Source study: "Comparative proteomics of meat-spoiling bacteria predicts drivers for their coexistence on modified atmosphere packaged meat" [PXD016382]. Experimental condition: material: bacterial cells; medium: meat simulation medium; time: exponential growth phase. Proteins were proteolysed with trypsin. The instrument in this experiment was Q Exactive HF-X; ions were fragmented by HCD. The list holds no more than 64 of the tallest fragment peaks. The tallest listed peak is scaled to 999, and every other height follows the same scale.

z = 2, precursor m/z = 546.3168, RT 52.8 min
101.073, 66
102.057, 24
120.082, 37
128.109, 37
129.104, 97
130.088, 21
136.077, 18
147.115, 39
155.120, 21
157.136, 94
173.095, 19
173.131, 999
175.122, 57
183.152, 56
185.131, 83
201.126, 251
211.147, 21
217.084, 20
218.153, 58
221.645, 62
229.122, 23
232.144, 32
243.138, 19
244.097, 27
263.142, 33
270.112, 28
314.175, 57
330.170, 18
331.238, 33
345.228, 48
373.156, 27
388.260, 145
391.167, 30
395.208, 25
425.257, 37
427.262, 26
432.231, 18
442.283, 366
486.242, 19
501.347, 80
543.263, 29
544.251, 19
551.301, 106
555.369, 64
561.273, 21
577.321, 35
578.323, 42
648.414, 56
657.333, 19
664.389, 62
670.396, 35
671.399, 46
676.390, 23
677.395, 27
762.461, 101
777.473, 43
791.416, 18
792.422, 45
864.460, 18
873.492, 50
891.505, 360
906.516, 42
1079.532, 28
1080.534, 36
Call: TVENFLGLAK
Assignment confidence: 99%
Modified residues: none; Precursor error: +15.4 ppm; Matched intensity: 59%; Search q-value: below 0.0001; Taxon: Carnobacterium divergens; Observed mass: 1090.619 Da
Assignments: {"102.057": "E immonium", "120.082": "F immonium", "129.104": "y1-H2O", "130.088": "y1-NH3", "147.115": "y1", "157.136": "int(LA-CO)", "173.131": "a2", "185.131": "int(LA)", "201.126": "b2", "218.153": "y2", "229.122": "int(VE)", "244.097": "int(EN)", "330.170": "b3", "331.238": "y3", "373.156": "int(ENF-H2O)", "388.260": "y4", "391.167": "int(ENF)", "432.231": "int(NFLG)", "501.347": "y5", "648.414": "y6", "762.461": "y7", "873.492": "y8-H2O", "891.505": "y8"}
Probable second peptide in the scan: KWYVVDATDIPLGR/3 at m/z 544.97, with y1 175.122, y2 232.144, y3 345.228, y4 442.283, y5 555.369, b4 577.321, y6 670.396, b5 676.390, b6 791.416